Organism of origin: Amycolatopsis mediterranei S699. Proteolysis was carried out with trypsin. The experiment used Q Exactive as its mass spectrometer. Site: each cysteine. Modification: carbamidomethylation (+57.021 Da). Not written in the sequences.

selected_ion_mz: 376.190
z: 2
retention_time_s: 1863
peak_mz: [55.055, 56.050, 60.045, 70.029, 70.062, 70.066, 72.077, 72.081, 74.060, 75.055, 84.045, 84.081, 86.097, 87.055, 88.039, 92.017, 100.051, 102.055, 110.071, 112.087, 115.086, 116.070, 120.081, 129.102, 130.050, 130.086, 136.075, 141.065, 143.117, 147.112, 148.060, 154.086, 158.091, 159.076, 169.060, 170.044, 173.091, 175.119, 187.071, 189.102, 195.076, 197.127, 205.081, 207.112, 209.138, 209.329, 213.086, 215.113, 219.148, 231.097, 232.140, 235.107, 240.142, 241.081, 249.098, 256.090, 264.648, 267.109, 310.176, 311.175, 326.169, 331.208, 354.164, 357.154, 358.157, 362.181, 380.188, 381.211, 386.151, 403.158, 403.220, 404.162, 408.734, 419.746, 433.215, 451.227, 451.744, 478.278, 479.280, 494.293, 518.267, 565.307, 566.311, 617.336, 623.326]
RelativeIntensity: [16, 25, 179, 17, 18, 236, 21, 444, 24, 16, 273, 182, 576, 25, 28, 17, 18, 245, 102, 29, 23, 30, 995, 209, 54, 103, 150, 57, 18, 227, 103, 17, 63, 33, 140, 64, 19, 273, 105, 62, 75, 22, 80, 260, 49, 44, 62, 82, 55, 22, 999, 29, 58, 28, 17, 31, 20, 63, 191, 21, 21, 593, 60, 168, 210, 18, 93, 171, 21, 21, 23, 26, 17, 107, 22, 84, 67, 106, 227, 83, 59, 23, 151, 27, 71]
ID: EGSFVGR
Match confidence: 0.99
Chemical formula: C32H50N10O11 | Calculated mass: 750.3661 Da | Share of listed intensity explained: 50% | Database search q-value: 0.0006 | From protein: cytochrome-c oxidase (RAM_11170, A0A9R0U7J3) | Organism: Amycolatopsis mediterranei | Order not shown by the fragments: E1-G2
Ion assignments: {"y1": 175.119, "y2": 232.140, "y3": 331.208, "y4": 478.278, "y5": 565.307, "b2": 187.071, "y1-NH3": 158.091, "y2-NH3": 215.113, "b2-H2O": 169.060, "b3-H2O": 256.090, "b4-H2O": 403.158, "a1": 102.055, "a2": 159.076, "internal SF-CO": 207.112, "internal SF": 235.107, "immonium S": 60.045, "immonium V": 72.081, "immonium E-H2O": 84.045, "immonium R-NH3": 112.087, "immonium F": 120.081}